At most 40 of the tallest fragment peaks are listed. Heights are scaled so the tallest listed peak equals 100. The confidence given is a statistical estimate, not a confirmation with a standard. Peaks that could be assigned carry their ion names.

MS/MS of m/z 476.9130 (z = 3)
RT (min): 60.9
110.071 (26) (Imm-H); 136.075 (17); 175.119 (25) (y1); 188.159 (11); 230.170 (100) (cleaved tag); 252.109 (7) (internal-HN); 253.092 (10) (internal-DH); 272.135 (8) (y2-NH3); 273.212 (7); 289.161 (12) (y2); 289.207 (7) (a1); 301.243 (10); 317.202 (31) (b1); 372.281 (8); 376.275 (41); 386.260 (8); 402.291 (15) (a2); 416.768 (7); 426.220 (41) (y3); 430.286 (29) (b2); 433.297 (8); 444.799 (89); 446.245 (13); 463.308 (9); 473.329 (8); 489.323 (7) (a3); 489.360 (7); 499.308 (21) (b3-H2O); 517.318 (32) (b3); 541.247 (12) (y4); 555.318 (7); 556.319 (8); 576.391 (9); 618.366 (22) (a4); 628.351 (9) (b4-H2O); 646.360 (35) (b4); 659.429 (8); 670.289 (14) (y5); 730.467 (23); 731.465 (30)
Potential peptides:
  [TMT6plex]-SISEIEDHNR - very high, 99%
PTMs: a TMT 6/10/11-plex tag on the N-terminus; Elemental formula: C56[13C]4H98N17[15N]O22; Explained intensity: 59%; Observed mass: 1427.717 Da; Order not shown by the fragments: none

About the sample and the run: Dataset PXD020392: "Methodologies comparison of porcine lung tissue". Sample origin: Sus scrofa domesticus. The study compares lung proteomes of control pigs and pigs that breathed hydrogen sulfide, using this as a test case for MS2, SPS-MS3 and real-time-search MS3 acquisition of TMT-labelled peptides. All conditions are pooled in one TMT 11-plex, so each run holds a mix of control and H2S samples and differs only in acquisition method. Experimental condition: material: lung tissue; tmt mix: control and hydrogen sulfide inhalation lung samples; fraction: fraction 4. Protease used: trypsin. Instrument = Orbitrap Fusion Lumos; fragmentation = HCD.